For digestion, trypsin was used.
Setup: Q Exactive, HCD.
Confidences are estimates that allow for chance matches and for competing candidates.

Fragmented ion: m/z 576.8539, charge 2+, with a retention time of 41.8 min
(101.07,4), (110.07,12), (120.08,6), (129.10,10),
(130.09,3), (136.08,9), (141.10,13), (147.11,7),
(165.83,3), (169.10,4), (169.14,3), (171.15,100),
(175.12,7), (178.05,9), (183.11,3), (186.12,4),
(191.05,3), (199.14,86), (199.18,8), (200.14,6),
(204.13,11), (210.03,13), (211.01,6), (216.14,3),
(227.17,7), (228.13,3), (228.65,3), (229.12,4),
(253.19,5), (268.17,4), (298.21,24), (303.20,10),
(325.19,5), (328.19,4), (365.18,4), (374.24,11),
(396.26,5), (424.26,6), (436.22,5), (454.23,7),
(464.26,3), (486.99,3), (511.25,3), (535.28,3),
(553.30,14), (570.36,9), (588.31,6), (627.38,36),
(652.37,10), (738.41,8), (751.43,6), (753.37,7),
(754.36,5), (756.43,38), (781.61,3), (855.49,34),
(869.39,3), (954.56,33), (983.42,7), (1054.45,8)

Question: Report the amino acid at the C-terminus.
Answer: Lysine, K.

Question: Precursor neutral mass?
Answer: Take the m/z, subtract 1.00728, multiply what remains by 2, and you get 1151.693 Da.

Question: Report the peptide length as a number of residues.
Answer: 12 amino acid residues.

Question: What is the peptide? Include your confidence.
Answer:
1. VVVVEGPVAVGK, probability 0.99

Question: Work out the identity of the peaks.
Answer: y1 at 147.11, y2 at 204.13, y3 at 303.20, y4 at 374.24, y6 at 570.36, y7 at 627.38, y8 at 756.43, y9 at 855.49, y10 at 954.56, b2 at 199.14, b3 at 298.21, y1-H2O at 129.10, y1-NH3 at 130.09, y2-H2O at 186.12, y8-H2O at 738.41, a2 at 171.15, int AVG at 228.13, int VE at 229.12, int PVA at 268.17, int GPVA at 325.19, int VVE at 328.19, int PVAVG at 424.26

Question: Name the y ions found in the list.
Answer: y1, y2, y3, y4, y6, y7, y8, y9 and y10.

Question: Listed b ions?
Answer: b2 and b3.

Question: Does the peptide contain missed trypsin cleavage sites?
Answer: Zero missed sites.